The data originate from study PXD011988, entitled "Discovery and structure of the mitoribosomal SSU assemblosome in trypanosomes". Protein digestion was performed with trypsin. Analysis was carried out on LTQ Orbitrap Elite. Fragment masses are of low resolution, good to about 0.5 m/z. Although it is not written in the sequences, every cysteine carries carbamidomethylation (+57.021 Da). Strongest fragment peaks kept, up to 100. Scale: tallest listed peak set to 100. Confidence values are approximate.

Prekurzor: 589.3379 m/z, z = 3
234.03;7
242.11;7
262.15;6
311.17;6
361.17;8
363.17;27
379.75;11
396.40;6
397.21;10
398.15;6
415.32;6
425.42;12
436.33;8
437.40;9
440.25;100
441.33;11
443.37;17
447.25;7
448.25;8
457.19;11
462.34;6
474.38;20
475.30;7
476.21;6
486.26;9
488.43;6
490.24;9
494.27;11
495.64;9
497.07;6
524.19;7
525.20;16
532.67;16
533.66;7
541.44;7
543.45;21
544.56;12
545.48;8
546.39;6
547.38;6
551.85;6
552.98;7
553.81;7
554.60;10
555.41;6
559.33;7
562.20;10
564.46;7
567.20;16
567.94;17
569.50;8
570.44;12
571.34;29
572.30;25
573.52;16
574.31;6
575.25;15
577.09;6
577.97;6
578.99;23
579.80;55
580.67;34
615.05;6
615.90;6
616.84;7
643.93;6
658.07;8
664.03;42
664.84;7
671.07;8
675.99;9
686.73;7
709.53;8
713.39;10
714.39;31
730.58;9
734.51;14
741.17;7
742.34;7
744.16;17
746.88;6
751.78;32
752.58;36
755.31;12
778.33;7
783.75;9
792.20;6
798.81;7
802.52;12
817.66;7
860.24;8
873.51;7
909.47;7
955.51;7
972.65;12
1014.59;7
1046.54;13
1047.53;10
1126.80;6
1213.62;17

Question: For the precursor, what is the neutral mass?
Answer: Take the m/z, subtract 1.00728, multiply what remains by 3, and you get 1764.992 Da.

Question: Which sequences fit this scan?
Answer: SLEEITEAVLQLPPVK
Probability correct: 95%

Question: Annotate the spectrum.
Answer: y4 at 440.25 | b12++ at 664.03 | b14-H2O++ at 751.78 | b10++ at 543.45 | b11 at 1213.62 | b9 at 972.65 | b7 at 802.52 | y4 M+1 at 441.33 | y14++ at 783.75 | b8++ at 437.40 | y8++ at 447.25 | b8 at 873.51

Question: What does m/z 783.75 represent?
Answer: m/z 783.75, ion y14++, the last 14 residues (EEITEAVLQLPPVK), charge 2+.